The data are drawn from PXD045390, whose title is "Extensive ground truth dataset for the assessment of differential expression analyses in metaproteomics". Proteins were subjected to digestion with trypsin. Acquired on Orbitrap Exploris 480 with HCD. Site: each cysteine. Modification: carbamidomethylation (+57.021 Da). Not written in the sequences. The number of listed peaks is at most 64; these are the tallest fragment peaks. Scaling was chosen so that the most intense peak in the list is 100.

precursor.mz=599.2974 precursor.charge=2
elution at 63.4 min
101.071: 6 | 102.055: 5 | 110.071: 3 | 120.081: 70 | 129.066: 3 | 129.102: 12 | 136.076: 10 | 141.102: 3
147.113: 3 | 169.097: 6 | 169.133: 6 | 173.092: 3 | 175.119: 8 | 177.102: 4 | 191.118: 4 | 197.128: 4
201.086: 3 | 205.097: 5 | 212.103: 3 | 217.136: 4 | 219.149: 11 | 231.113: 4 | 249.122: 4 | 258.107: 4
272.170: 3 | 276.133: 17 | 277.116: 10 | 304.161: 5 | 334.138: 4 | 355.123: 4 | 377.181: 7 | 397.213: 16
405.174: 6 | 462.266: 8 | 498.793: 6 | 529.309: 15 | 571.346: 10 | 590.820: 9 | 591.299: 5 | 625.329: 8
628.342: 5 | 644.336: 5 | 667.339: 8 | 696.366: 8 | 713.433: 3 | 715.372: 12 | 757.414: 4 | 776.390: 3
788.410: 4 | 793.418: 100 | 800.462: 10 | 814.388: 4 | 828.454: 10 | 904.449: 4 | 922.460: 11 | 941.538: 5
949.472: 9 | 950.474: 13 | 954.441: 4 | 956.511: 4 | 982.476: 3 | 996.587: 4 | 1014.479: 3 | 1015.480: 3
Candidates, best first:
1. AGFEPAYSTVR, probability 99%
PTMs: none; Theoretical neutral mass: 1196.5826 Da; Precursor error: -2.0 ppm; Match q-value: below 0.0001
Fragment matches: 101.071 a2; 102.055 imm. E; 120.081 imm. F; 129.066 b2; 136.076 imm. Y; 141.102 internal-PA-CO; 169.097 internal-PA; 175.119 y1; 177.102 internal-GF-CO; 205.097 internal-GF; 249.122 internal-FE-CO; 276.133 b3; 277.116 internal-FE; 304.161 y5-H2O^2; 334.138 internal-GFE; 377.181 a4; 397.213 y7^2; 405.174 b4; 462.266 y4; 625.329 y5; 696.366 y6; 776.390 y7-NH3; 793.418 y7; 904.449 y8-H2O; 922.460 y8